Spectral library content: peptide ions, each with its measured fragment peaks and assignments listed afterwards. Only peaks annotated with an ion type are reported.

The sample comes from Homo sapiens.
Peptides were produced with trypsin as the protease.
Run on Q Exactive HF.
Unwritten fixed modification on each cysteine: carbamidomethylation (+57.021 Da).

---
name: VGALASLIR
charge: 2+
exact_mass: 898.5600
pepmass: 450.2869
moz: [129.102,157.097,157.134,158.092,175.119,185.128,228.134,242.149,271.177,288.203,391.745,401.285,488.319,559.356,672.438,743.480,800.499]
rel_int: [0.07,0.51,0.21,0.06,0.53,0.13,0.44,0.04,0.05,0.04,0.04,0.05,0.40,1.00,0.40,0.27,0.91]
ann: ["a2","b2","int. AL-CO","y1-NH3","y1","int. AL","b3","int. GAL","y2-NH3","y2","y8-H2O(2+)","y3","y4","y5","y6","y7","y8"]
Assignment confidence: confident

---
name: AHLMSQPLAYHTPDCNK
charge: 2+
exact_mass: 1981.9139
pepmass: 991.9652
moz: [110.072,181.110,209.103,251.150,322.187,421.186,453.226,522.247,540.260,633.266,734.310,871.361,1315.611]
rel_int: [0.06,0.08,0.85,0.07,1.00,0.07,0.11,0.07,0.09,0.50,0.27,0.11,0.24]
ann: ["imm. H","a2","b2","int. HL","b3","y3","b4","b5-H2O","b5","y5","y6","y7","y11"]
Assignment confidence: confident

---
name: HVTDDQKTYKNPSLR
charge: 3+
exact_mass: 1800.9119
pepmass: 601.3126
moz: [110.072,175.119,209.140,237.134,472.287,586.330,609.336,714.422,783.396,877.485,978.523]
rel_int: [0.97,0.16,1.00,0.59,0.21,0.46,0.16,0.22,0.38,0.21,0.40]
ann: ["imm. H","y1","a2","b2","y4","y5","y10-NH3(2+)","y6","y13(2+)","y7","y8"]
Assignment confidence: confident

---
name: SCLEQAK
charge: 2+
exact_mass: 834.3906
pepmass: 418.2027
moz: [101.071,102.055,129.102,130.086,147.113,218.149,220.075,248.069,328.198,329.181,457.237,475.251,588.333]
rel_int: [0.06,0.06,1.00,0.22,0.25,0.05,0.06,0.13,0.04,0.06,0.03,0.12,0.20]
ann: ["imm. Q","imm. E","y1-H2O","y1-NH3","y1","y2","a2","b2","y3-H2O","y3-NH3","y4-H2O","y4","y5"]
Assignment confidence: fairly confident